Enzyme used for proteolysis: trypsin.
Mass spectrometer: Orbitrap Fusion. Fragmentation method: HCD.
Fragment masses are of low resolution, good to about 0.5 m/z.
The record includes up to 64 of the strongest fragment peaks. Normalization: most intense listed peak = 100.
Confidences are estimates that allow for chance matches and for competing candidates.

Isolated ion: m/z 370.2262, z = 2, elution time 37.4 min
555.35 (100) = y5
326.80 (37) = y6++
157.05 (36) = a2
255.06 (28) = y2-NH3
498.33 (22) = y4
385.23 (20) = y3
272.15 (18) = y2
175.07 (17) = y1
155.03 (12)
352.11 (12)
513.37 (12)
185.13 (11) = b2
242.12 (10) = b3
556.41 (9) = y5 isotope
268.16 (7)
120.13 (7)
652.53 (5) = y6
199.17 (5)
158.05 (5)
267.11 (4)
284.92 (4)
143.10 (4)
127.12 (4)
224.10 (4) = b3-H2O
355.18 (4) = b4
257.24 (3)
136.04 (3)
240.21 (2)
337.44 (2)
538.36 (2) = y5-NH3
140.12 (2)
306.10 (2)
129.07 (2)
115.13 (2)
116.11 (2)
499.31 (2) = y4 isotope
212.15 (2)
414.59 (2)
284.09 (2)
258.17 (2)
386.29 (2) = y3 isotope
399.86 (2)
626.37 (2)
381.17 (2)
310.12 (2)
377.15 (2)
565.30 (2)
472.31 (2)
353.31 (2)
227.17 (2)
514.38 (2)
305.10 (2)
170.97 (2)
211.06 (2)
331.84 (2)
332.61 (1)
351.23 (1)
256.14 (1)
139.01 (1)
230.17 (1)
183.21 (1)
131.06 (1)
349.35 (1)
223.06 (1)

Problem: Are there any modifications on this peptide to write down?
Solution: No modifications to list.

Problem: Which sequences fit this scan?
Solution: SPGLLPR, near certain

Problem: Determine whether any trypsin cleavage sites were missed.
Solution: Count: 0.

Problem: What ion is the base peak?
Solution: m/z 555.35, ion y5, the last 5 residues (GLLPR), charge 1+.